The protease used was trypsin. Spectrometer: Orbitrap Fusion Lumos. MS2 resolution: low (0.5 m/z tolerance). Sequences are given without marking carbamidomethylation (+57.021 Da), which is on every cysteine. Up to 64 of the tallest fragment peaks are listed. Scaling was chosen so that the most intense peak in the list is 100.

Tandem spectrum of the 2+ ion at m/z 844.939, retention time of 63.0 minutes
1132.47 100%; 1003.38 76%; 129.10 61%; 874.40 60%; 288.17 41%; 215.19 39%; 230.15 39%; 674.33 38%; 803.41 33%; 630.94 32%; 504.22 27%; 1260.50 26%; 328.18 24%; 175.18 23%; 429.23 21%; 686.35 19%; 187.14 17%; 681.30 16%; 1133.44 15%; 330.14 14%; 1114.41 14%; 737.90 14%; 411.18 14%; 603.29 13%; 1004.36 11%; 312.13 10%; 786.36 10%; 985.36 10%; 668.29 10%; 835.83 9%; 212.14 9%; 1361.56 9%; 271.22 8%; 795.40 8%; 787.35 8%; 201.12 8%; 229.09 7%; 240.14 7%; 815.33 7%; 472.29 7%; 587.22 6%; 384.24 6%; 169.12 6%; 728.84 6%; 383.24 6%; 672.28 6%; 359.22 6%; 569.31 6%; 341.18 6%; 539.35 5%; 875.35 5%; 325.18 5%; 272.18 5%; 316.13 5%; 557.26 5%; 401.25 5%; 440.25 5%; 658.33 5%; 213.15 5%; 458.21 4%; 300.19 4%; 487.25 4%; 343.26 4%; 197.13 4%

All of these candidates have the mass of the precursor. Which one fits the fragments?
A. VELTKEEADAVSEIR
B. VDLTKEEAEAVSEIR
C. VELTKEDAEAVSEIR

Answer: B, VDLTKEEAEAVSEIR.

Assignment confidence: secure
Marked peaks: 175.18 y1+; 288.17 y2+; 504.22 y4+; 603.29 y5+; 674.33 y6+; 803.41 y7+; 874.40 y8+; 1003.38 y9+; 1132.47 y10+; 1260.50 y11+; 630.94 y11++; 1361.56 y12+; 681.30 y12++; 737.90 y13++; 795.40 y14++; 215.19 b2+; 328.18 b3+; 429.23 b4+; 557.26 b5+; 686.35 b6+; 815.33 b7+; 271.22 y2-NH3+; 487.25 y4-NH3+; 985.36 y9-H2O+; 1114.41 y10-H2O+; 672.28 y12-H2O++; 728.84 y13-H2O++; 197.13 b2-H2O+; 411.18 b4-H2O+; 539.35 b5-H2O+; 668.29 b6-H2O+; 187.14 a2+; 300.19 a3+; 401.25 a4+; 658.33 a6+; 786.36 y7-NH3+ or y14-H2O++; 835.83 precursor-H2O++; 875.35 y8+ iso1; 1004.36 y9+ iso1; 1133.44 y10+ iso1